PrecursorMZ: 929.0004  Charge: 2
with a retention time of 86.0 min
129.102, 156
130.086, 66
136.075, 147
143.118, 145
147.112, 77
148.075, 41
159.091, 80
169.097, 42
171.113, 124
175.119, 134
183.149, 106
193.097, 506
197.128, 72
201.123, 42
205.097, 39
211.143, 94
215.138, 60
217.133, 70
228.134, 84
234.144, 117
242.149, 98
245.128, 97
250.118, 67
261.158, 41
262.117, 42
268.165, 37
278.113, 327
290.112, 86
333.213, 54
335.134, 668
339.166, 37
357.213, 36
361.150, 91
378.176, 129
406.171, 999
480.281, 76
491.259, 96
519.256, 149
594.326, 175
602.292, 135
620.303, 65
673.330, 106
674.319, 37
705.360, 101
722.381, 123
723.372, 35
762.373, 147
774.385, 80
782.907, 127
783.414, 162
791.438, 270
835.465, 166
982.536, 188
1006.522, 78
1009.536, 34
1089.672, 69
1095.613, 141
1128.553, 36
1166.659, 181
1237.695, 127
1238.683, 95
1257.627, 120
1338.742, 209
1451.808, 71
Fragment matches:
mz,ion
147.112,y(1) +K
234.144,y(2) +S
333.213,y(3) +V
480.281,y(4) +F
594.326,y(5) +N
722.381,y(6) +Q
835.465,y(7) +L
982.536,y(8) +F
1095.613,y(9) +L
1166.659,y(10) +A
1237.695,y(11) +A
1338.742,y(12) +T
1451.808,y(13) +I
278.113,b(2) +[Carbamidomethyl]-YG
335.134,b(3) +G
406.171,b(4) +A
519.256,b(5) +I
620.303,b(6) +T
762.373,b(8) +AA
129.102,y(1)-H2O
130.086,y(1)-NH3
705.360,y(6)-NH3
602.292,b(6)-H2O
673.330,b(7)-H2O
193.097,a(1)
250.118,a(2)
378.176,a(4)
491.259,a(5)
197.128,internal-IT-H2O
215.138,internal-IT
242.149,internal-LQ
261.158,internal-LF
262.117,internal-NF
357.213,internal-AITA
136.075,imm. Y
Interpretation: [Carbamidomethyl]-YGGAITAALFLQNFVSK
How sure: likely
Alternative assignments: n/a

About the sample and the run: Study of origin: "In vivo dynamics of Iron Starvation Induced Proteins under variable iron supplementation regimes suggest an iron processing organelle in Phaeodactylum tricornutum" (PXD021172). Organism of origin: Phaeodactylum tricornutum. Protease used: trypsin. MS/MS acquired on Q Exactive Plus.